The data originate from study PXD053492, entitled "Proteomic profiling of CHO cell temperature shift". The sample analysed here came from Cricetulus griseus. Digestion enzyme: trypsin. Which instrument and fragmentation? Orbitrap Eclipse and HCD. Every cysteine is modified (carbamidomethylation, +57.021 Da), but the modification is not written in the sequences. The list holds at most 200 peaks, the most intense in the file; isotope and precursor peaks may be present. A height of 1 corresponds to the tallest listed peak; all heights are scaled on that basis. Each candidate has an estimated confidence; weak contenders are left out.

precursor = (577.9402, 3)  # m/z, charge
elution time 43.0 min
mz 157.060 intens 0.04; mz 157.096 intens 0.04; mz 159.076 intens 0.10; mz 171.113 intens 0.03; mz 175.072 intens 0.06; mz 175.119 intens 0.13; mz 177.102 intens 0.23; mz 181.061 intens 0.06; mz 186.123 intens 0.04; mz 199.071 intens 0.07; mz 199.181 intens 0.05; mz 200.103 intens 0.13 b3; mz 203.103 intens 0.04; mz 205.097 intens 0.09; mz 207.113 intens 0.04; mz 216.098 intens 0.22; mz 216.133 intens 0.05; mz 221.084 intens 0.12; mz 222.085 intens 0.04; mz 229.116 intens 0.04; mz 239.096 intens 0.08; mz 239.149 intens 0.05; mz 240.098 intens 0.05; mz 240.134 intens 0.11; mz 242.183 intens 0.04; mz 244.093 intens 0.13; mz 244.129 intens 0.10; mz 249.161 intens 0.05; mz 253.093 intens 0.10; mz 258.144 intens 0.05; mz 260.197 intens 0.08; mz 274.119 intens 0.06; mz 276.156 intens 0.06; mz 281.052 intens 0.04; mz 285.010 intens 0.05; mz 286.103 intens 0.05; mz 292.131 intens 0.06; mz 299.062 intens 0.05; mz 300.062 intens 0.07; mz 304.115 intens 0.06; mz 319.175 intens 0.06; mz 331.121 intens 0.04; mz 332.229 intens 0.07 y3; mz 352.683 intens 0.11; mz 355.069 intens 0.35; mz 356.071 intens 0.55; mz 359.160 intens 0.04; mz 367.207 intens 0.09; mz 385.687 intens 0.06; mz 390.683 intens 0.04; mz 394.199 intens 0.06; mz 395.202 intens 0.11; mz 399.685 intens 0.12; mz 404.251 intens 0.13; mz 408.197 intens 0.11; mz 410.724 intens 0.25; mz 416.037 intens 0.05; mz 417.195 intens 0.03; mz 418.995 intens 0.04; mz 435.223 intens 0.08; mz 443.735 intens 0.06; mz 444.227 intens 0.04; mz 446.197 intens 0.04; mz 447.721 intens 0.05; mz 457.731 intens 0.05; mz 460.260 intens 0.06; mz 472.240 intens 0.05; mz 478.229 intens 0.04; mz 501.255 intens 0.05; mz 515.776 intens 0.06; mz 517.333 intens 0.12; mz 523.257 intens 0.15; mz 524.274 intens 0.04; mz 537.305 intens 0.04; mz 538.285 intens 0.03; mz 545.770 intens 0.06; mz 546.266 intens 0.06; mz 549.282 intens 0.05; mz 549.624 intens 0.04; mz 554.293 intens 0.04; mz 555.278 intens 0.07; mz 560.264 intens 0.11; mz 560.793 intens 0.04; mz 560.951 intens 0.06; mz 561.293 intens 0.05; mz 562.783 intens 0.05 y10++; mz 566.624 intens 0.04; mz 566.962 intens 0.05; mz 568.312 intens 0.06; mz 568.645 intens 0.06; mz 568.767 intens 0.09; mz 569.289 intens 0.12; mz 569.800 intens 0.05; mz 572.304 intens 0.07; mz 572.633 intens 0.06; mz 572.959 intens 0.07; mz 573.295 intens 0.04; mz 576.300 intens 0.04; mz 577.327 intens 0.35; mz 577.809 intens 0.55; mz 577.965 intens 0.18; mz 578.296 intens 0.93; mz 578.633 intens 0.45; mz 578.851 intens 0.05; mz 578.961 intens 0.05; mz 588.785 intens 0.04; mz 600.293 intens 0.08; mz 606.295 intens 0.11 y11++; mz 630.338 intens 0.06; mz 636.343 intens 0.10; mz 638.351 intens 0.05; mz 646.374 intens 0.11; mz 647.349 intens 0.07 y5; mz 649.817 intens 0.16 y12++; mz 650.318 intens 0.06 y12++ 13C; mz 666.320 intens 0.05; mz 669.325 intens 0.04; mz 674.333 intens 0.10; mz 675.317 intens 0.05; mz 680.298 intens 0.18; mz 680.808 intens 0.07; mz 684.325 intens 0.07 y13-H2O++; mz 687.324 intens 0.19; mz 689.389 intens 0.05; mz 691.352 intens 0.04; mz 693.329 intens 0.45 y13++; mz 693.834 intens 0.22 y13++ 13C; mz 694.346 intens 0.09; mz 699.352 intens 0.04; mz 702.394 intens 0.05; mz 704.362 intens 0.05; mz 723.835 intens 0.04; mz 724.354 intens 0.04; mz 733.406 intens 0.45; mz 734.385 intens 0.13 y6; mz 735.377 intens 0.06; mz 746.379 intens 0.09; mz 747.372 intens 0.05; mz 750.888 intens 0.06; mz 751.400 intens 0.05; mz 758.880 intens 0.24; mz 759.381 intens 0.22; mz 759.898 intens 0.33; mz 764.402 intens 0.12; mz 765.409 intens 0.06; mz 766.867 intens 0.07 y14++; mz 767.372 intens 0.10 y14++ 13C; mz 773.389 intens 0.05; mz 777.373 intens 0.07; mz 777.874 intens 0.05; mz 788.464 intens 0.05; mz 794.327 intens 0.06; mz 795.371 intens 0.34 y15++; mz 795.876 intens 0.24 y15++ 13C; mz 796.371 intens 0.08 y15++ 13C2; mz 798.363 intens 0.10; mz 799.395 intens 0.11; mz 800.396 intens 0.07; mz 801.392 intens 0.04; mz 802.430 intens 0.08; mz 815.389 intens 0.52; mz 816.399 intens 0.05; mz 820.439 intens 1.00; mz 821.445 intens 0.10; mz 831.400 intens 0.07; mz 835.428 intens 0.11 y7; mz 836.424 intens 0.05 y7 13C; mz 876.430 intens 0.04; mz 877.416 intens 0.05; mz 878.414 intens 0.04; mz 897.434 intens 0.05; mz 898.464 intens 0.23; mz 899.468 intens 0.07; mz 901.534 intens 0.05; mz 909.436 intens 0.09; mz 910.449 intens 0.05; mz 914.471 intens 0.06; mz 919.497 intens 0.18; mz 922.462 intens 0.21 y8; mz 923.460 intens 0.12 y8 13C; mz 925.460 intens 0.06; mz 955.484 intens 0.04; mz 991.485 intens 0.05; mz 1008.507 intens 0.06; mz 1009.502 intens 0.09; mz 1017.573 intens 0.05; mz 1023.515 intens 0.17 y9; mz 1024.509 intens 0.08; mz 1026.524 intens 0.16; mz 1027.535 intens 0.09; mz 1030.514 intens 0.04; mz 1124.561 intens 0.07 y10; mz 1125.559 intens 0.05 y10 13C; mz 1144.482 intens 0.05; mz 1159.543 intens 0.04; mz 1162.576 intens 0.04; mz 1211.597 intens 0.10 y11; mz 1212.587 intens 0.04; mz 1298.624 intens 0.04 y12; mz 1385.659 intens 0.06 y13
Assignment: AAGFSSSTTSTSWEGKK
Probability correct: 99%
Mods: none
Calculated mass: 1730.8111 Da
Precursor error: -7.1 ppm
Explained intensity: 16%
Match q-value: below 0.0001
From protein: ATP-dependent RNA helicase DHX29 (DHX29, A0A061IH80)
Position in protein: 1186-1202
Taxon: Cricetulus griseus
Precursor neutral mass: 1730.799 Da
Stretches of unproven order: W13-E14, G15-K17